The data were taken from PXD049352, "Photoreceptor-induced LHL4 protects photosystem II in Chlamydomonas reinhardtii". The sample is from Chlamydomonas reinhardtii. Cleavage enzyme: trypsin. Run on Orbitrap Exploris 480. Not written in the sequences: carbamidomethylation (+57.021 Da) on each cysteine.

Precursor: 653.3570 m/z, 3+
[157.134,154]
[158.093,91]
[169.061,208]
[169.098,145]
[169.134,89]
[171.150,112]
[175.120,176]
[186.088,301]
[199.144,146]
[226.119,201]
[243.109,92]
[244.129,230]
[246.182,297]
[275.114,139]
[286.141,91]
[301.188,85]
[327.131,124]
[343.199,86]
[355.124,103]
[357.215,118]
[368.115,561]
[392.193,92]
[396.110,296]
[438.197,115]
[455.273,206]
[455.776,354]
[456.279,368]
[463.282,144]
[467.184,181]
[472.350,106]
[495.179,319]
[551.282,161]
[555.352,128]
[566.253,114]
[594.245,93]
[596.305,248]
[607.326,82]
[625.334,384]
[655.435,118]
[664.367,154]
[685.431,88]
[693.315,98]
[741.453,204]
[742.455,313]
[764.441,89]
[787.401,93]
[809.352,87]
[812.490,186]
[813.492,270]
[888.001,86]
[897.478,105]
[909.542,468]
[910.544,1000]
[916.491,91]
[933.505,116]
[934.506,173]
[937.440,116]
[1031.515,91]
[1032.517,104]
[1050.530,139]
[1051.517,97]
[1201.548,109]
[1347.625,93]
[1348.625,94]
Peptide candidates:
* ANGEVVVDKIPAGPDLIVK, carrying an aluminium ion in place of three protons (+23.958 Da) at an undetermined site (confidence 0.90)
Ions assigned: 158.093 is a2 | 169.061 is b2-NH3 | 186.088 is b2 | 226.119 is int PAG | 243.109 is b3 | 246.182 is y2 | 343.199 is int VDK | 357.215 is int DKI | 368.115 is a4 | 396.110 is b4 | 438.197 is int PAGPD | 455.273 is y9 2+ | 456.279 is int VDKI | 467.184 is a5 | 472.350 is y4 | 495.179 is b5 | 551.282 is int PAGPDL | 566.253 is a6 | 594.245 is b6 | 693.315 is b7 | 741.453 is y7 | 812.490 is y8 | 897.478 is b18-H2O 2+ | 909.542 is y9 | 1031.515 is b10-H2O | 1032.517 is b10-H2O M+1